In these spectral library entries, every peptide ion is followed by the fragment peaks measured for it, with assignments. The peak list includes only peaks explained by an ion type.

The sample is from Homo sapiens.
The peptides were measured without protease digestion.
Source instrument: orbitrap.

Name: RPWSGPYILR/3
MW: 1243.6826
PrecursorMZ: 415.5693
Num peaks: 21
86.097 31 imm L/I
127.087 7 internal-GP-28
155.082 6 internal-GP
175.119 31 y1
233.129 15 internal-PY-28
254.162 18 b2
261.125 8 internal-PY
271.177 8 y2-17
288.204 26 y2
401.288 64 y3
509.263 12 b4-18
527.275 12 b4
556.301 24 a5
564.351 90 y4
566.284 14 b5-18
584.294 100 b5
661.404 84 y5
718.427 12 y6
805.459 7 y7
816.417 6 a7
844.411 9 b7
Confidence: firm, 99%